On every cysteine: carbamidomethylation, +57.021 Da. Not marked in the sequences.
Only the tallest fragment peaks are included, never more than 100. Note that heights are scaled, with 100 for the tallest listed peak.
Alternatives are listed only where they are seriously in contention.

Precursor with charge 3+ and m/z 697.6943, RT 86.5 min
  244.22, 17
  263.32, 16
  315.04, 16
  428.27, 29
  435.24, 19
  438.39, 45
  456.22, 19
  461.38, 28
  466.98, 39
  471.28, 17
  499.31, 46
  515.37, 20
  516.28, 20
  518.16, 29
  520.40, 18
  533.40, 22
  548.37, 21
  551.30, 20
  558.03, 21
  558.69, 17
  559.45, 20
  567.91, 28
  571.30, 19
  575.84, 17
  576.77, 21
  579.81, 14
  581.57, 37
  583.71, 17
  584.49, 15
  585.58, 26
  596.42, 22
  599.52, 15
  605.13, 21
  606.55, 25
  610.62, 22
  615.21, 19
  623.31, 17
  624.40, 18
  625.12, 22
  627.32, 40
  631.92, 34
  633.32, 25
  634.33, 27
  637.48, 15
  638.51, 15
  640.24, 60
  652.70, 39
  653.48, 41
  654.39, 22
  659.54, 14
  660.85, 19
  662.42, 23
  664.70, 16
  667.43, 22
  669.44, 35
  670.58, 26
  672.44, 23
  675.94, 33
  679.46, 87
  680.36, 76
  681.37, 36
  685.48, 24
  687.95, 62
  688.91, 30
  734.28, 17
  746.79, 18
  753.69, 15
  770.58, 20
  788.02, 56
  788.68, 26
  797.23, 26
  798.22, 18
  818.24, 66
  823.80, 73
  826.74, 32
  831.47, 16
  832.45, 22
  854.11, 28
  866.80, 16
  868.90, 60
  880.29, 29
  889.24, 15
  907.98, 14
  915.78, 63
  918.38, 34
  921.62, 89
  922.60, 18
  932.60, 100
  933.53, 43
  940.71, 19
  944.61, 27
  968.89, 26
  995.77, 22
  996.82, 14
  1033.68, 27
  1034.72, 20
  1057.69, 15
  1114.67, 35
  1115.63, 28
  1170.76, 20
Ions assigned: 672.44: y5, 932.60: y7 +PY, 466.98: y7^2+, 1033.68: y8 +T, 687.95: y11^2+ +DII, 818.24: y13^2+ +PY, 868.90: y14^2+ +T, 918.38: y15^2+ +V, 456.22: b5, 831.47: b8 +PYD, 944.61: b9 +I, 1057.69: b10 +I, 579.81: b11^2+ +T, 933.53: y7 13C, 1034.72: y8 13C
Call: PGTVTPYDIITPYNHFVR selected as M+1
ID confidence: leaning
Not ruled out: DQALAGQLGASGTPAFFINGR (doubtful)
Neutral mass: 2090.061 Da (M+1 peak)

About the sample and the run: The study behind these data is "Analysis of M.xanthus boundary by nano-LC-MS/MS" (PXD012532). Organism: Myxococcus xanthus DK 1622. The sample: strain: DK1622; material: colony cells from interaction zone; medium: CTT agar (1.5%); pairing: wild type with wild type (non-boundary); genotype: wild type. Digestion enzyme: trypsin. Fragmentation was carried out by CID, with LTQ Orbitrap Velos as the instrument. MS2 resolution: low (0.5 m/z tolerance).